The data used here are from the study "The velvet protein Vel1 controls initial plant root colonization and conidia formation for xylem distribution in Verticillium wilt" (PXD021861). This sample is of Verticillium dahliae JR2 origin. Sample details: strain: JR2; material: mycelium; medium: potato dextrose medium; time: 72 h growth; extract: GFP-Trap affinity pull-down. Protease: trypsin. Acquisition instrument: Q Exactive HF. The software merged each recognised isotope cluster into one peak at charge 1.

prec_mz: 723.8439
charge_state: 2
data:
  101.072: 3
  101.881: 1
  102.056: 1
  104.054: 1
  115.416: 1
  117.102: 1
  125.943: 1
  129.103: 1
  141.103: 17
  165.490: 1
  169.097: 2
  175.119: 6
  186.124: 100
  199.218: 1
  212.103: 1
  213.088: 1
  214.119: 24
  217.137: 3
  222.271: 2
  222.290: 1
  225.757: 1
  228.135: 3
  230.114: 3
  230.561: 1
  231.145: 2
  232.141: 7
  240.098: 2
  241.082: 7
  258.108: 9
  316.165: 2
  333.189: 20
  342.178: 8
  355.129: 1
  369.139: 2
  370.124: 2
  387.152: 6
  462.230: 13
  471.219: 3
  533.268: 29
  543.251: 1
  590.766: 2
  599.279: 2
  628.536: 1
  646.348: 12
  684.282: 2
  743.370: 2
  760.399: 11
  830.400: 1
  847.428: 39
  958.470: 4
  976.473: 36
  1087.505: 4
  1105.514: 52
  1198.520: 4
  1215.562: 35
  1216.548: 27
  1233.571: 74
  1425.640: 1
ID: [Carbamidomethyl]-GVQEESNLAETGR
ID confidence: medium, 70%
Peak assignments:
186.124,a2
1233.571,y11
1105.514,y10
847.428,y8
976.473,y9
1215.562,b11
533.268,y5
1216.548,y11-NH3
214.119,b2
333.189,y3
462.230,y4
646.348,y6
760.399,y7
258.108,int. QE
342.178,b3
232.141,y2
175.119,y1
387.152,int. QEE
1198.520,b11-NH3
958.470,y9-H2O
1087.505,y10-H2O
228.135,int. VQ
471.219,b4
101.072,immonium Q
230.114,int. QE-CO
240.098,int. QE-H2O
369.139,int. QEE-H2O
316.165,y3-NH3
743.370,y7-NH3
830.400,y8-NH3
102.056,immonium E